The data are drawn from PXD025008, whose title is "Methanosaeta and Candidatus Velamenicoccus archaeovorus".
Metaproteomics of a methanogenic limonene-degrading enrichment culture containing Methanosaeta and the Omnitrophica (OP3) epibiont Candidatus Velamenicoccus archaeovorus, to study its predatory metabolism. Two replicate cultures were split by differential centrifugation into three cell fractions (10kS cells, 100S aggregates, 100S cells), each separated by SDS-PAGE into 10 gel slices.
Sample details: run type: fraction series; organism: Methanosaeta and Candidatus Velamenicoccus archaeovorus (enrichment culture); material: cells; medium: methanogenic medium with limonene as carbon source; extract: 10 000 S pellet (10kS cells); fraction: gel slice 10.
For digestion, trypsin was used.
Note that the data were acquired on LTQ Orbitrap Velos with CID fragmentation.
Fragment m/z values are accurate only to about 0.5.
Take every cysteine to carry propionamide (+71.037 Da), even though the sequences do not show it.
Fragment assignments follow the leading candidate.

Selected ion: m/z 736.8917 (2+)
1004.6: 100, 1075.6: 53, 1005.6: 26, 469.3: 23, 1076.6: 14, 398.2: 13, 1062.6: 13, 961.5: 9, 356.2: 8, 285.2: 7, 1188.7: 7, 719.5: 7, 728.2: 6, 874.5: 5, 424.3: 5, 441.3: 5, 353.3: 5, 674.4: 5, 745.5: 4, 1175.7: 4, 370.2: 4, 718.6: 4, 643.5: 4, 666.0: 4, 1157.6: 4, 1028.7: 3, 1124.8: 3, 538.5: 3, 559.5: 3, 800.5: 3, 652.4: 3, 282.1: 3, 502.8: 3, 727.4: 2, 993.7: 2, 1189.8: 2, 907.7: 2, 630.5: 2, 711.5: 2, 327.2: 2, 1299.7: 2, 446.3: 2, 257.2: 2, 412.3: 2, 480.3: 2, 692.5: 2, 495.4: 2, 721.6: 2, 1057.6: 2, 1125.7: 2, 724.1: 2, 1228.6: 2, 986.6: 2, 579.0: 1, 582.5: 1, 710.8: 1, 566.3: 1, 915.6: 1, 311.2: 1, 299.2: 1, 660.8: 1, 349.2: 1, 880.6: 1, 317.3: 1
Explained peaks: 1004.6 y9, 502.8 y9^2+, 1075.6 y10, 1188.7 y11, 630.5 y12^2+, 666.0 y13^2+, 285.2 b4, 398.2 b5, 469.3 b6, 566.3 b7, 993.7 b11, 370.2 a5, 441.3 a6, 1005.6 y9 isotope, 1076.6 y10 isotope, 1189.8 y11 isotope
Call: AAAAIAPGEQIMTTK
Estimated confidence: near certain
Other contenders: none
Mods: none | Calculated monoisotopic mass: 1471.7705 Da | Precursor mass error: -1.1 ppm | Bonds covered: 7 of 14 | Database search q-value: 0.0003 | Neutral mass: 1471.769 Da | Residues the ladder does not order: G8-I11, M12-K15